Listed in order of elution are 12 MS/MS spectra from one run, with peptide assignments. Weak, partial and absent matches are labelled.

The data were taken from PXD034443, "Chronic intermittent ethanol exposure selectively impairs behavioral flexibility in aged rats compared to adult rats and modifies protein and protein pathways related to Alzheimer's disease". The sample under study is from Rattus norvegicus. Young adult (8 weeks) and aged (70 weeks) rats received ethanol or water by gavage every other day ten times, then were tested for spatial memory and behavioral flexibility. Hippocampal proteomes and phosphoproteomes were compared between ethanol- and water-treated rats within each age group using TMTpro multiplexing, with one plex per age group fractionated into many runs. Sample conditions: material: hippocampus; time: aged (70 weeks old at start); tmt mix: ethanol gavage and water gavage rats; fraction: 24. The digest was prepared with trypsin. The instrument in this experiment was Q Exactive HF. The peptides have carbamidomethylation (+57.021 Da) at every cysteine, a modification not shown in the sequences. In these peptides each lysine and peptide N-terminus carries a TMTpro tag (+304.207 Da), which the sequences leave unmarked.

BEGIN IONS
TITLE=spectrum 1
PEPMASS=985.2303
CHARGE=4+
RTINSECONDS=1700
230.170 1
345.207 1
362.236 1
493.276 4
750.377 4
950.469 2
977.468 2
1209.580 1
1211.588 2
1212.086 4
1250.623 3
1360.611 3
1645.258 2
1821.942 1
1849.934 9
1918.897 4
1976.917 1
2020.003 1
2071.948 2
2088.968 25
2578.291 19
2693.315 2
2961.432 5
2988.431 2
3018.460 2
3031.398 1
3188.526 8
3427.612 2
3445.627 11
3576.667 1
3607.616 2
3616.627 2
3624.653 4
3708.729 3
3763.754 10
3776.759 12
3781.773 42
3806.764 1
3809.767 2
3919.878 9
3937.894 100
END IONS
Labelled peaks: 362.24 (b1), 493.28 (b2), 750.38 (b5), 950.47 (y10), 977.47 (b8), 1250.62 (y13), 1360.61 (b12), 1821.94 (a14), 1849.93 (b14), 1918.90 (y20), 2020.00 (b16), 2071.95 (y22-NH3), 2088.97 (y22), 2578.29 (y24), 2693.32 (y25), 2961.43 (y28), 2988.43 (b26), 3018.46 (y29), 3188.53 (y31), 3427.61 (y34-H2O), 3445.63 (y34), 3576.67 (y35), 3763.75 (b35), 3937.89 (precursor)
Candidate: GMP(ox)GSP(ox)GGPGNDGKP(ox)GPP(ox)GSQGESGRP(ox)GP(ox)PGPSGPR
Confidence: 0.15
Other contenders: GMP(ox)GSP(ox)GGPGNDGKP(ox)GP(ox)PGSQGESGRP(ox)GPP(ox)GPSGPR (prob. 0.15); another sequence or form (prob. 0.70)
The peaks do not settle the modification site.

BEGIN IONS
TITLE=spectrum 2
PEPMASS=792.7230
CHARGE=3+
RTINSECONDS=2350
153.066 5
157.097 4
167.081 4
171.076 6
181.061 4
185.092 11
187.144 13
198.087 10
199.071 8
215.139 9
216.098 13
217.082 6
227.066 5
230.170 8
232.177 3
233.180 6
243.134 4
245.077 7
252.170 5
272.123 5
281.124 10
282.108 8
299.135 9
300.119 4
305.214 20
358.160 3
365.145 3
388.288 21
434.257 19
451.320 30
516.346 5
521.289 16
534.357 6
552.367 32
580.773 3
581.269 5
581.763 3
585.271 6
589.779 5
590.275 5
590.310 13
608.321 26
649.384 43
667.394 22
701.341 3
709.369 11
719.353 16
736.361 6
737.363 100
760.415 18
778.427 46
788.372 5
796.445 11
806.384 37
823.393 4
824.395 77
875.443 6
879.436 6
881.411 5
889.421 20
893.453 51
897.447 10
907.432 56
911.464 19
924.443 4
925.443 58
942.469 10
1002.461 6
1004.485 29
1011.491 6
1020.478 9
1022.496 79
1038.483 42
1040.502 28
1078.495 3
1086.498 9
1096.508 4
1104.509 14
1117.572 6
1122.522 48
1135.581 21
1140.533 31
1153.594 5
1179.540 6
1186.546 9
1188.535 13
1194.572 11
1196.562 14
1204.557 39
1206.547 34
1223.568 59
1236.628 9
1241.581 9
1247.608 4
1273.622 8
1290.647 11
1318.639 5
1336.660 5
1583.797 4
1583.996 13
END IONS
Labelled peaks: 187.14 (internal TI-CO), 198.09 (internal TN-H2O), 199.07 (internal DE(-h2o)-CO), 215.14 (internal TI), 216.10 (internal TN), 217.08 (internal SE), 227.07 (internal DE(-h2o)), 243.13 (internal IE), 245.08 (internal ED), 305.21 (whole tag), 358.16 (internal IED), 434.26 (b1), 451.32 (y1), 521.29 (b2), 534.36 (y2-H2O), 552.37 (y2), 590.31 (b3-H2O), 608.32 (b3), 649.38 (y3-H2O), 667.39 (y3), 709.37 (a4), 719.35 (b4-H2O), 737.36 (b4), 760.42 (y4-H2O), 778.43 (y4), 806.38 (b5-H2O), 824.40 (b5), 875.44 (y5-H2O), 893.45 (y5), 897.45 (a6), 907.43 (b6-H2O), 925.44 (b6), 1004.49 (y6-H2O), 1022.50 (y6), 1117.57 (y7-H2O), 1122.52 (b8-H2O), 1135.58 (y7), 1140.53 (b8), 1223.57 (b9-H2O), 1236.63 (y8), 1241.58 (b9), 1336.66 (b10-H2O)
Candidate: ESSESTNTTIEDE(-h2o)DTK
Confidence: 0.45
Other contenders: ESSESTNTTIEDED(-h2o)TK (prob. 0.30); ESSESTNTTIEDEDT(-h2o)K (prob. 0.10); another sequence or form (prob. 0.15)
The peaks do not settle the modification site.
Species: Rattus norvegicus

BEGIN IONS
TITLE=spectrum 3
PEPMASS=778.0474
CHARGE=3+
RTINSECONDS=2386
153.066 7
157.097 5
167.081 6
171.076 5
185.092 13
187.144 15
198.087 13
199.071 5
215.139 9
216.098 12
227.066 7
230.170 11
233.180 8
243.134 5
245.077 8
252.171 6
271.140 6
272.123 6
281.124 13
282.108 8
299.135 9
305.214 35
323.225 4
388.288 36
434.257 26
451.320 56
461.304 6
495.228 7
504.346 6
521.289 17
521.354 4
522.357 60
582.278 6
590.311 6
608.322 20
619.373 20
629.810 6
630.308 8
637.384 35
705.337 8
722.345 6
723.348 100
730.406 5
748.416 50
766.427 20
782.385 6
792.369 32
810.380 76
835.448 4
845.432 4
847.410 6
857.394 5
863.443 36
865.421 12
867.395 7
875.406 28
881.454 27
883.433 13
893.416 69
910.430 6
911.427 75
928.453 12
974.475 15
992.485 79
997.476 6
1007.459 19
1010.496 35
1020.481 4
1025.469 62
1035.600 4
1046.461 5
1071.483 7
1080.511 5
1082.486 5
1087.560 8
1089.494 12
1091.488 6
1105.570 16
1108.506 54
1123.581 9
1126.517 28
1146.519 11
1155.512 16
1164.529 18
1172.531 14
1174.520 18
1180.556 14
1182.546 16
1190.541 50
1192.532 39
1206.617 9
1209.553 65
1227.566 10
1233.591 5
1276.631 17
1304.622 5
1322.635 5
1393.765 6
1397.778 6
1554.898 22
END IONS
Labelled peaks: none
Candidate: no peptide assigned

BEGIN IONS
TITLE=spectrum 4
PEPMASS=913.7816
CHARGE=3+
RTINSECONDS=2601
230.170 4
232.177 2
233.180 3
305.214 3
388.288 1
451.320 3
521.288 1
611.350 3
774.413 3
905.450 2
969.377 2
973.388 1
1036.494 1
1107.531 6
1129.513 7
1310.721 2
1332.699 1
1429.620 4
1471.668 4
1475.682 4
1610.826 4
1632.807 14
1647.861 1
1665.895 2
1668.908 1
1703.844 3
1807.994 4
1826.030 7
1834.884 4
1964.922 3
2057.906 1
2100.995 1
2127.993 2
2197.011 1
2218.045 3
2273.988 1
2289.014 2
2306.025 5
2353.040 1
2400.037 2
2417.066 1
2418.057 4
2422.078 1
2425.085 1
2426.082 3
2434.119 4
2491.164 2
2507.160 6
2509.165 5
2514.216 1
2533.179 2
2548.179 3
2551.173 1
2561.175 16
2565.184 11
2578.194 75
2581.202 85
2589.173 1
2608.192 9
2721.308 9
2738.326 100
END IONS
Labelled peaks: 305.21 (whole tag), 451.32 (y1), 521.29 (b2), 611.35 (y2), 774.41 (y3), 905.45 (y4), 1036.49 (y5), 1107.53 (y6), 1332.70 (b6), 1632.81 (b9), 1703.84 (b10), 1834.88 (b11), 2289.01 (b14)
Candidate: SENKNEGQDAMMYCK, carrying a sodium ion in place of a proton (+21.982 Da) at an undetermined site
Confidence: 0.40
Other contenders: another sequence or form (prob. 0.60)

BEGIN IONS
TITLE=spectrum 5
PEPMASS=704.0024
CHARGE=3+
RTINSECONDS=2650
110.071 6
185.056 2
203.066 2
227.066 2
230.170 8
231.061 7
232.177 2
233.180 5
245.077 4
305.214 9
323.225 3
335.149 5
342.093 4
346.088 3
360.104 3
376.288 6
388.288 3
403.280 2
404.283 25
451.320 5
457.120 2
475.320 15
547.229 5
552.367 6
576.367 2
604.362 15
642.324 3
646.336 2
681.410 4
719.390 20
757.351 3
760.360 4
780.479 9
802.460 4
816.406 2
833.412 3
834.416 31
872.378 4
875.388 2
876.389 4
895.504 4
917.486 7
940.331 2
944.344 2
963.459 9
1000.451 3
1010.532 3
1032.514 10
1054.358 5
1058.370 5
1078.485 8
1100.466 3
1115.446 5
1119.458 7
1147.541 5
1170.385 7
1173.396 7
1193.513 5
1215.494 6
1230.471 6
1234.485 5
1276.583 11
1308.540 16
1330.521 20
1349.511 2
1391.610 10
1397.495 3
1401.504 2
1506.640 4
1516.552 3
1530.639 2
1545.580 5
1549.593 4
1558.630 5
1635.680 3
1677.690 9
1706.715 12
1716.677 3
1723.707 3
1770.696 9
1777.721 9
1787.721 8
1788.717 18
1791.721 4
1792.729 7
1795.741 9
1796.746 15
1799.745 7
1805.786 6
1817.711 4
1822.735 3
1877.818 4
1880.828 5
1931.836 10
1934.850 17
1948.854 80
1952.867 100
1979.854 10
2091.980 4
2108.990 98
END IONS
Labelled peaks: 305.21 (whole tag), 342.09 (internal EDD-H2O), 360.10 (internal EDD), 376.29 (a1), 404.28 (b1), 451.32 (y1), 475.32 (b2), 552.37 (y2), 576.37 (a3), 604.36 (b3), 681.41 (y3), 719.39 (b4), 780.48 (y4), 816.41 (b5-H2O), 834.42 (b5), 917.49 (y5), 963.46 (b6), 1032.51 (y6), 1078.49 (b7), 1147.54 (y7), 1193.51 (b8), 1276.58 (y8), 1330.52 (b9), 1391.61 (y9), 1506.64 (y10), 1530.64 (a11), 1558.63 (b11), 1635.68 (y11), 1706.72 (y12)
Candidate: VAEDDEDDDVETK with a sodium ion in place of a proton (+21.982 Da); the site is not settled
Confidence: 0.90

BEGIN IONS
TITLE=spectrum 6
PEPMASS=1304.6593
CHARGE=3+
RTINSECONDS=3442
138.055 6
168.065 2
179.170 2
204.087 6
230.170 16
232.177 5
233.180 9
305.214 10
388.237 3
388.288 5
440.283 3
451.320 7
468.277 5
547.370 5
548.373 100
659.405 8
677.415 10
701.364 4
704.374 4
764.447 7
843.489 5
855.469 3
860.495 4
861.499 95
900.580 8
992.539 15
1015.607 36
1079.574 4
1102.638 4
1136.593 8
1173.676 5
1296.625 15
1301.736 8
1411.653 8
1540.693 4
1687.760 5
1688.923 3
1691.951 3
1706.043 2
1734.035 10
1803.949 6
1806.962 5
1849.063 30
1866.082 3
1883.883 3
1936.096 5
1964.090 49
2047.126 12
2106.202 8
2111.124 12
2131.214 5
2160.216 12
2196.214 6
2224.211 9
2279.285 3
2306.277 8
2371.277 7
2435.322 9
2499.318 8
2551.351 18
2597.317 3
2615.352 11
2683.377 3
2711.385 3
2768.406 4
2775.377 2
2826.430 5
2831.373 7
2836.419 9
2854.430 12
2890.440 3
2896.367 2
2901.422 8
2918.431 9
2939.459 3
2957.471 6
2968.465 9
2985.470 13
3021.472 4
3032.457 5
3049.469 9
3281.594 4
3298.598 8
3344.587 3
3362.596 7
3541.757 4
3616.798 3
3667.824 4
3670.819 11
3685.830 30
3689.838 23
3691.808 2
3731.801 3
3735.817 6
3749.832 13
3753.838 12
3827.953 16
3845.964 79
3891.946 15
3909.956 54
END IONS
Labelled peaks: 305.21 (whole tag), 440.28 (a1), 451.32 (y1), 468.28 (b1), 548.37 (y2), 659.41 (y3-H2O), 677.42 (y3), 764.45 (y4), 843.49 (y5-H2O), 861.50 (y5), 900.58 (b2), 992.54 (y6), 1015.61 (b3), 1079.57 (y7), 1102.64 (b4), 1136.59 (y8), 1173.68 (b5), 1296.63 (y9), 1301.74 (b6), 1411.65 (y10), 1540.69 (y11), 1687.76 (y12), 1706.04 (a7), 1734.04 (b7), 1849.06 (b8), 1883.88 (y14-CH4SO), 1936.10 (a9), 1964.09 (b9), 2047.13 (b10-CH4SO), 2111.12 (b10), 2160.22 (b11-CH4SO), 2196.21 (a11), 2224.21 (b11), 2371.28 (b12), 2551.35 (b14-CH4SO), 2597.32 (b14-H2O), 2615.35 (b14), 2711.39 (b15-CH4SO), 2768.41 (b16-CH4SO), 2775.38 (b15), 2896.37 (y20), 2901.42 (b17-H2O), 3032.46 (b18-H2O)
Candidate: YKDSAQKDDM(ox)IFEDCGSMPSEPK isolated at M+1
Confidence: 0.99
Modified residues: oxidation on M10
Species: Rattus norvegicus

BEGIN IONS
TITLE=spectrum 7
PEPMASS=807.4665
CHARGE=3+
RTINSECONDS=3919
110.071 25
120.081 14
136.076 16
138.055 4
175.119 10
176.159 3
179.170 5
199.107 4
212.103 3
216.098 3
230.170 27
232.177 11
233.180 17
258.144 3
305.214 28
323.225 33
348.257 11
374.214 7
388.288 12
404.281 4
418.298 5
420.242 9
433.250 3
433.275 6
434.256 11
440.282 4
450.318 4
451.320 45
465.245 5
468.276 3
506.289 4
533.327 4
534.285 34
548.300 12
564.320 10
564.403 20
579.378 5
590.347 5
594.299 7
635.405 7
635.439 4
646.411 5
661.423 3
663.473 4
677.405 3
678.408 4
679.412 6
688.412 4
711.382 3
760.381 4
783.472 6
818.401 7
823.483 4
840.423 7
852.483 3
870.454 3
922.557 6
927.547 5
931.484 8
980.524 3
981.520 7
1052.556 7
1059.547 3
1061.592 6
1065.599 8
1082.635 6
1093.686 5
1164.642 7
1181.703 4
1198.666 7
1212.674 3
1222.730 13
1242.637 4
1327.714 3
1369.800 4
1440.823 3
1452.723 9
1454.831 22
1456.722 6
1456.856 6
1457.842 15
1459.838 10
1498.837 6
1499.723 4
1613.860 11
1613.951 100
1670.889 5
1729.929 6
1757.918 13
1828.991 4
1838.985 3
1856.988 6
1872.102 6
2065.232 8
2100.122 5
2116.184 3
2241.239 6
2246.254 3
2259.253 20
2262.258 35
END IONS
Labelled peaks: 120.08 (imm F), 305.21 (whole tag), 433.28 (b1), 451.32 (y1), 548.30 (b2), 564.40 (y2), 663.47 (y3), 870.45 (b10-H2O^2), 922.56 (y6), 1093.69 (b4), 1198.67 (y8), 1222.73 (b5), 1327.71 (y9), 1369.80 (b6), 1498.84 (b7), 1613.86 (b8), 1670.89 (b9), 1729.93 (a10), 1757.92 (b10), 1828.99 (a11), 1838.99 (b11-H2O), 1856.99 (b11)
Candidate: QDKLEFEDGSVLK
Confidence: 0.99
Modified residues: only the fixed ones
Species: Rattus norvegicus

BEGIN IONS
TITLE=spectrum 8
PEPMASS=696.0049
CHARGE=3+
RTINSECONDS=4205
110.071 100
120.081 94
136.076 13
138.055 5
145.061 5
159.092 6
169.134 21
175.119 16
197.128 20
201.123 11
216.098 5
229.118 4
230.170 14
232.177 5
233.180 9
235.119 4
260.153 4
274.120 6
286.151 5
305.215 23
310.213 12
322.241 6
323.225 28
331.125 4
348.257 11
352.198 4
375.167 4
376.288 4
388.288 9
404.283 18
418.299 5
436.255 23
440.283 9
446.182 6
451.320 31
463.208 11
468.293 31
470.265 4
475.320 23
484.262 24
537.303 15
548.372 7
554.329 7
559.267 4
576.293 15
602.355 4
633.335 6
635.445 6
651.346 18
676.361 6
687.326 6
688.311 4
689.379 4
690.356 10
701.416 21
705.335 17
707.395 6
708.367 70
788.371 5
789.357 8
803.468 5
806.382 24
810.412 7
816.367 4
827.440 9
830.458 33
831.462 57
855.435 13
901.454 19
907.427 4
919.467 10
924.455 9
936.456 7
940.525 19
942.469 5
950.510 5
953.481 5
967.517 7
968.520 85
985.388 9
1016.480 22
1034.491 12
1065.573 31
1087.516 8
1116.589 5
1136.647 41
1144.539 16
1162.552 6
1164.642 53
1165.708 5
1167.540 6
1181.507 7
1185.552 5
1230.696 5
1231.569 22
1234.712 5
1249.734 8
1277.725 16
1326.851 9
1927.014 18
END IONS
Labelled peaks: 120.08 (imm F), 175.12 (y1), 216.10 (internal SGA), 286.15 (y2-NH3), 305.22 (whole tag), 436.26 (b1), 446.18 (y3-NH3), 463.21 (y3), 537.30 (b2), 559.27 (y4-NH3), 576.29 (y4), 633.34 (b3-H2O), 651.35 (b3), 687.33 (y5-H2O), 688.31 (y5-NH3), 690.36 (b4-H2O), 705.34 (y5), 708.37 (b4), 788.37 (y6-H2O), 789.36 (y6-NH3), 806.38 (y6), 827.44 (a5), 855.44 (b5), 901.45 (y7-H2O), 919.47 (y7), 924.46 (b6-H2O), 942.47 (b6), 1016.48 (y8), 1087.52 (y9), 1144.54 (y10), 1167.54 (b9), 1231.57 (y11)
Candidate: MTNGFSGAD(-h2o)LTEICQR
Confidence: 0.80
Other contenders: another sequence or form (prob. 0.20)

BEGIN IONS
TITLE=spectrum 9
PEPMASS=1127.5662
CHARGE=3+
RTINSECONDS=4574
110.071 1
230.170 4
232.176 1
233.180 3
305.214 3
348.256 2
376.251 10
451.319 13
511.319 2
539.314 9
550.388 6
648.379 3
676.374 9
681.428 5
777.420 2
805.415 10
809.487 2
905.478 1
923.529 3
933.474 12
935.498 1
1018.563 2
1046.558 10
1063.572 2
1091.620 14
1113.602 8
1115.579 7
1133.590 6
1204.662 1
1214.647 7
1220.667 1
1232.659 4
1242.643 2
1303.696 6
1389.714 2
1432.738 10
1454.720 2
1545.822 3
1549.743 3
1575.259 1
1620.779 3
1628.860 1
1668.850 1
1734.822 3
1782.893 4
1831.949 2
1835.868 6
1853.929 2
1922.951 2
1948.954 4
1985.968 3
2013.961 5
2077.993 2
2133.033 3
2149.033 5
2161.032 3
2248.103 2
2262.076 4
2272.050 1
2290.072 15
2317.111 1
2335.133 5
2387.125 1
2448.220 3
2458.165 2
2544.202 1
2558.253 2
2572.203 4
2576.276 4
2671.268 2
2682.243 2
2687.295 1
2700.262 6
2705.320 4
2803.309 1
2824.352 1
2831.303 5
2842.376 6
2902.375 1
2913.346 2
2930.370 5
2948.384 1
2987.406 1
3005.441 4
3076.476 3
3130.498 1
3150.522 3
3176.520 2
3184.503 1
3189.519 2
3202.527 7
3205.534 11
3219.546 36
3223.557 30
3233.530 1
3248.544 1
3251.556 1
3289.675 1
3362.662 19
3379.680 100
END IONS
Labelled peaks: 110.07 (imm H), 305.21 (whole tag), 348.26 (a1), 376.25 (b1), 451.32 (y1), 511.32 (a2), 539.31 (b2), 550.39 (y2), 648.38 (a3), 676.37 (b3), 681.43 (y3), 777.42 (a4), 805.42 (b4), 809.49 (y4), 905.48 (a5), 923.53 (y5), 933.47 (b5), 1018.56 (a6), 1046.56 (b6), 1091.62 (y7), 1115.58 (b7-H2O), 1133.59 (b7), 1204.66 (a8), 1214.65 (b8-H2O), 1232.66 (b8), 1242.64 (y8), 1303.70 (b9), 1389.71 (y9), 1432.74 (b10), 1545.82 (b11), 1549.74 (y10), 1620.78 (y11), 1628.86 (b12-H2O), 1734.82 (y12), 1831.95 (b14), 1835.87 (y13), 1948.95 (y14), 2077.99 (y15), 2149.03 (y16), 2248.10 (y17), 2262.08 (a17), 2272.05 (b17-H2O), 2290.07 (b17), 2317.11 (y18-H2O), 2335.13 (y18), 2387.13 (b18), 2448.22 (y19), 2458.17 (b19), 2544.20 (a20), 2558.25 (y20-H2O), 2572.20 (b20), 2576.28 (y20), 2682.24 (b21-H2O), 2687.30 (y21-H2O), 2700.26 (b21), 2705.32 (y21), 2803.31 (a22), 2824.35 (y22-H2O), 2831.30 (b22), 2842.38 (y22), 2902.38 (a23), 2913.35 (b23-NH3), 2930.37 (b23), 2987.41 (y23-H2O), 3005.44 (y23)
Candidate: AYHEQLSVAEITNACFEPANQMVK with a sodium ion in place of a proton (+21.982 Da) (unlocalised)
Confidence: 0.90

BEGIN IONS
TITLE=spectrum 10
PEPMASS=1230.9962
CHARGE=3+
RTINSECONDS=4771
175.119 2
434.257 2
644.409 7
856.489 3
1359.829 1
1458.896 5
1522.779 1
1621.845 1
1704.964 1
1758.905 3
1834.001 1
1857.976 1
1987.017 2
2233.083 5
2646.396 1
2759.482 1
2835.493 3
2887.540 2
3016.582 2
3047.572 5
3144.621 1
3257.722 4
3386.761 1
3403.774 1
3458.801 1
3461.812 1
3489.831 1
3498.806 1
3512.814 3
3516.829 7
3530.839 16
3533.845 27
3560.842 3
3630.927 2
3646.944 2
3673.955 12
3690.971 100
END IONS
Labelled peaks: none
Candidate: none found

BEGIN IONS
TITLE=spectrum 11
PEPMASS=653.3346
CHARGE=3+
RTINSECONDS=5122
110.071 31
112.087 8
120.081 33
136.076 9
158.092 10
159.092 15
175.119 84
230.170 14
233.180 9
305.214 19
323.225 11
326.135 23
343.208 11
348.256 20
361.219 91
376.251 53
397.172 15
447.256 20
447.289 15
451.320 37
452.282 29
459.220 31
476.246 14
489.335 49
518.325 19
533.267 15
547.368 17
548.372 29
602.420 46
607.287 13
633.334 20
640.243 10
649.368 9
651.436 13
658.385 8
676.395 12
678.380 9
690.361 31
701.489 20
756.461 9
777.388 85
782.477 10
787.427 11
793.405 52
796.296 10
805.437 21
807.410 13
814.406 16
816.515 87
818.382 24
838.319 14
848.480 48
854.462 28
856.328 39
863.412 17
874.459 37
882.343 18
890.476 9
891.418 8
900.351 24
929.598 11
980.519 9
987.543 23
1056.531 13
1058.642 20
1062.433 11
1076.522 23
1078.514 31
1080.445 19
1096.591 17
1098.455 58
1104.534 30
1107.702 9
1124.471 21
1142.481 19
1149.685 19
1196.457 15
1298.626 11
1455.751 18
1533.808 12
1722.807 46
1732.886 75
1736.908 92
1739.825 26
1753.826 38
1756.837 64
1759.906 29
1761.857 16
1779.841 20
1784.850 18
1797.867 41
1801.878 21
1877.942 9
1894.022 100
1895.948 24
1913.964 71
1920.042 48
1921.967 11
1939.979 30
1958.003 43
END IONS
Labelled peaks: 112.09 (imm R-NH3), 158.09 (y1-NH3), 175.12 (y1), 305.21 (whole tag), 343.21 (y3-H2O), 348.26 (a1), 361.22 (y3), 376.25 (b1), 459.22 (y4-NH3), 476.25 (y4), 489.34 (b2), 602.42 (b3), 607.29 (y5), 701.49 (b4), 816.52 (b5), 929.60 (b6), 1096.59 (b7), 1124.47 (y10-H2O), 1142.48 (y10)
Candidate: AILVDLEPGTMDSVR with a calcium ion in place of two protons (+37.947 Da); the site is not settled
Confidence: 0.90

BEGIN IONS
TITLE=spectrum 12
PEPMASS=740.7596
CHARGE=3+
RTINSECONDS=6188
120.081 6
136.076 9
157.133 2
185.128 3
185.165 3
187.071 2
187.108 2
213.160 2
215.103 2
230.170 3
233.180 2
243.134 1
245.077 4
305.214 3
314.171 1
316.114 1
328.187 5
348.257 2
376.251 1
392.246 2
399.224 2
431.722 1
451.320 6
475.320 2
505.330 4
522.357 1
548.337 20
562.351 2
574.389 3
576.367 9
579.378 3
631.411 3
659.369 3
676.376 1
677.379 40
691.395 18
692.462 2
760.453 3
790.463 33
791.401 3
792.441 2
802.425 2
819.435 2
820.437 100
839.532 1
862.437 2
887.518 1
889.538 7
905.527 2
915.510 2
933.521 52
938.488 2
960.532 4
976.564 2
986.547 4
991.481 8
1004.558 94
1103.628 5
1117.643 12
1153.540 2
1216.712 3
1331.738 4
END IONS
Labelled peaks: 157.13 (internal LA-CO), 185.13 (internal LA), 185.17 (internal LV-CO), 187.07 (internal AD), 187.11 (internal VD-CO), 213.16 (internal LV), 215.10 (internal VD), 243.13 (internal EL), 245.08 (internal DE), 305.21 (whole tag), 314.17 (internal ELA), 316.11 (internal ADE), 328.19 (internal LVD), 392.25 (b1), 399.22 (internal ALVD), 451.32 (y1), 505.33 (b2), 548.34 (y2), 576.37 (b3), 659.37 (y3-H2O), 677.38 (y3), 691.40 (b4), 790.46 (y4), 792.44 (a5), 802.43 (b5-H2O), 820.44 (b5), 889.54 (y5), 905.53 (a6), 915.51 (b6-H2O), 933.52 (b6), 976.56 (a7), 986.55 (b7-H2O), 1004.56 (b7), 1103.63 (y7), 1117.64 (b8), 1216.71 (b9), 1331.74 (b10)
Candidate: SLADELALVDVLED(-h2o)K
Confidence: 0.90
Modified residues: dehydration on D14
Species: Rattus norvegicus